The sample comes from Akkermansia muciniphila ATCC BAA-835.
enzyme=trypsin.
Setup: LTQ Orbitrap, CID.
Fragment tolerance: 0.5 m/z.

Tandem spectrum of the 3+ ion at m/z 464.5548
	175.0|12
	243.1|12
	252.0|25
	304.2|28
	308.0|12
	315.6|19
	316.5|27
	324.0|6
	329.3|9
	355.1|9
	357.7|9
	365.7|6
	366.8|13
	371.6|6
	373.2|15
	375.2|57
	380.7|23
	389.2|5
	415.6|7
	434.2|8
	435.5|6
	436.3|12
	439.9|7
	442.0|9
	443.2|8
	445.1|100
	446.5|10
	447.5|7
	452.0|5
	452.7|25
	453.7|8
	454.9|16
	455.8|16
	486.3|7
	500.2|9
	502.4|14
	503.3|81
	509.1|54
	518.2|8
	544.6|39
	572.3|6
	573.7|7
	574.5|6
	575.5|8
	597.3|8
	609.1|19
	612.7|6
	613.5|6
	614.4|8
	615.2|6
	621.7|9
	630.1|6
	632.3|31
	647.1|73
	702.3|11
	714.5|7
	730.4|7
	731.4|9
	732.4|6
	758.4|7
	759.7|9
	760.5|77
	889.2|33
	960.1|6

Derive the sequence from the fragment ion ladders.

The precursor appears at m/z 464.5548 with charge 3+; its neutral mass is 1390.643 Da.

y series, read from the C-terminus, starting from water plus a proton (19.018):
y1 175.0: +156.0 = R
y2 304.2: +129.2 = E
y3 375.2: +71.0 = A
y4 503.3: +128.1 = K/Q
Delta (MH+ - last y): 888.3 = an unresolved gap

Starting from a proton (1.007), the b series reads from the N-terminus:
b ion 389.2: +388.2 = an unresolved gap
b ion 518.2: +129.0 = E
b ion 647.1: +128.9 = E
b ion 760.5: +113.4 = L/I
b ion 889.2: +128.7 = E

So far the sequence reads [388.2 Da]EELE(K/Q)AER, with masses in place of the unread parts. Read L as L or I.

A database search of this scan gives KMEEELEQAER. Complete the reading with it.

388.2 = KME (calculated 388.178)
Its calculated mass is 1390.640 Da, and the precursor gives 1390.643.

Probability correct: 0.99
Peak assignments:
445.1: b7^2
503.3: y4
760.5: b6
647.1: b5
375.2: y3
509.1: b8^2
544.6: b9^2
889.2: b7
632.3: y5 or y10^2
304.2: y2
316.5: y5^2
252.0: y4^2
380.7: b6^2
609.1: b10^2
373.2: y6^2
502.4: y8^2
243.1: b2-NH3
175.0: y1
436.3: b7-H2O^2
500.2: b4-H2O or b8-H2O^2
518.2: b4
389.2: b3